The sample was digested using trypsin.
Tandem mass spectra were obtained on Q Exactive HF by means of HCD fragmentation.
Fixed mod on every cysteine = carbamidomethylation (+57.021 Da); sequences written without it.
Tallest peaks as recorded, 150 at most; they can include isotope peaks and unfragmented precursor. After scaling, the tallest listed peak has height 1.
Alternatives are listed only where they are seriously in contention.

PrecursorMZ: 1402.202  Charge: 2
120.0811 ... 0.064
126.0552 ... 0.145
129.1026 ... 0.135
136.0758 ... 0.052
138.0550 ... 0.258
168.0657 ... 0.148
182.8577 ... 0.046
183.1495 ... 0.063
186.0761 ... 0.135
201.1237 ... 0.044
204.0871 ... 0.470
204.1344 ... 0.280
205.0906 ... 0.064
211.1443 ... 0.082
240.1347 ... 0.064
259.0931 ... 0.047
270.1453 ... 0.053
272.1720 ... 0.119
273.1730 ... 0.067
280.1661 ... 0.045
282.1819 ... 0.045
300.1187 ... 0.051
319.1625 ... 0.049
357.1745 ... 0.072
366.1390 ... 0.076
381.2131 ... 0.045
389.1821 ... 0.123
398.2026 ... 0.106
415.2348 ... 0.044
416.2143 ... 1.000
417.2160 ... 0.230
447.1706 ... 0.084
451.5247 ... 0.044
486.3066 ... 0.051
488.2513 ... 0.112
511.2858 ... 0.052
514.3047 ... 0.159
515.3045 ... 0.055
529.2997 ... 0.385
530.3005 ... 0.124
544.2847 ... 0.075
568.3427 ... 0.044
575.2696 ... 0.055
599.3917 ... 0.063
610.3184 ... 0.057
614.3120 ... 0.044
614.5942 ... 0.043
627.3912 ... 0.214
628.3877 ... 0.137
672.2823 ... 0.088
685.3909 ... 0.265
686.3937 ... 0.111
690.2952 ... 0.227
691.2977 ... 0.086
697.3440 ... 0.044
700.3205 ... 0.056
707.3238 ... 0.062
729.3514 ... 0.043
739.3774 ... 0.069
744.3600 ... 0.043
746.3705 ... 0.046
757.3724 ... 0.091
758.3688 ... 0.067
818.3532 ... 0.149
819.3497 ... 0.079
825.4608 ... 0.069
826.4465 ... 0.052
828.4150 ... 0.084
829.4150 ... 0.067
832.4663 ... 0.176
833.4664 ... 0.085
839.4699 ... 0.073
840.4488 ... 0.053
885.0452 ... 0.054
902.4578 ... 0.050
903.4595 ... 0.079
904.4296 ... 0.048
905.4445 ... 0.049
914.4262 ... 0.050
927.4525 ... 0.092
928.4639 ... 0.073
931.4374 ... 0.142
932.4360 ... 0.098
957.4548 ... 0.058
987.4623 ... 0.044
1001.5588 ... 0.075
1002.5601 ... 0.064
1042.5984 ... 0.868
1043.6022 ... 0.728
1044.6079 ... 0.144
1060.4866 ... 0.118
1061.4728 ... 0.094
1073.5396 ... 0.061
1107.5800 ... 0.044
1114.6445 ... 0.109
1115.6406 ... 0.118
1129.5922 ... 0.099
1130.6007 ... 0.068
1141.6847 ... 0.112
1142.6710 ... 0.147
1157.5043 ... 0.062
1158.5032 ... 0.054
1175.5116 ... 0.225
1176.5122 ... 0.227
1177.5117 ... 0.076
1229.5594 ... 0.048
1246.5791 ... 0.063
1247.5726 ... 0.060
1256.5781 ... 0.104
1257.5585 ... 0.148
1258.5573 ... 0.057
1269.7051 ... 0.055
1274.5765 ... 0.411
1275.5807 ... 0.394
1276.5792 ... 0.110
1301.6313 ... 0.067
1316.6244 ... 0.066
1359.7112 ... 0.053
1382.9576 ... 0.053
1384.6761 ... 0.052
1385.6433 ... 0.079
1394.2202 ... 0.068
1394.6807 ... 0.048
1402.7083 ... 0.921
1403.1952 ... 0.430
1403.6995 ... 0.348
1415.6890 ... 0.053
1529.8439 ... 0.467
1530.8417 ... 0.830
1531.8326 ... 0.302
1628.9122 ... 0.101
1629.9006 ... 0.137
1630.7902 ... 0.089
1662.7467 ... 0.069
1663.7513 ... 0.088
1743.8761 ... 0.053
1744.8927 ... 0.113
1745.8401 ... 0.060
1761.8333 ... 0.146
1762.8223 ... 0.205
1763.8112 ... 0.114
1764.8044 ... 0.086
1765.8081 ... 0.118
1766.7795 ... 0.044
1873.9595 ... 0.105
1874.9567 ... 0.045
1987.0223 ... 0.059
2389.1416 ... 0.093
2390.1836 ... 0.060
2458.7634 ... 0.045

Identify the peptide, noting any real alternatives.
STEEKDQLEDVPYQVPLFGVLPDGK - 99%

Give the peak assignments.
204.1344: y2
319.1625: y3
416.2143: y4
529.2997: y5
685.3909: y7
832.4663: y8
1042.5984: y10
1141.6847: y11
1269.7051: y12
1529.8439: y14
1628.9122: y15
447.1706: b4
575.2696: b5
690.2952: b6
818.3532: b7
931.4374: b8
1060.4866: b9
1175.5116: b10
1274.5765: b11
1662.7467: b14
1761.8333: b15
129.1026: y1-18
398.2026: y4-18
511.2858: y5-18
300.1187: b3-18
672.2823: b6-18
914.4262: b8-17
1157.5043: b10-18
1256.5781: b11-18
1257.5585: b11-17
1246.5791: a11
183.1495: PL-28 internal
211.1443: PL internal
259.0931: EE internal
389.1821: PYQ internal
415.2348: PLFG internal
488.2513: VPYQ internal
514.3047: PLFGV internal
627.3912: PLFGVL internal
120.0811: F immonium
136.0758: Y immonium
417.2160: y4 iso1
515.3045: PLFGV internal iso1
530.3005: y5 iso1
686.3937: y7 iso1
691.2977: b6 iso1
819.3497: b7 iso1
833.4664: y8 iso1
932.4360: b8 iso1
1043.6022: y10 iso1
1044.6079: y10 iso2
1158.5032: b10-18 iso1
1176.5122: b10 iso1
1177.5117: b10 iso2
1247.5726: a11 iso1
1258.5573: b11-17 iso1
1275.5807: b11 iso1
1276.5792: b11 iso2
1530.8417: y14 iso1
1531.8326: y14 iso2
1663.7513: b14 iso1
1762.8223: b15 iso1
1763.8112: b15 iso2
1764.8044: b15 iso3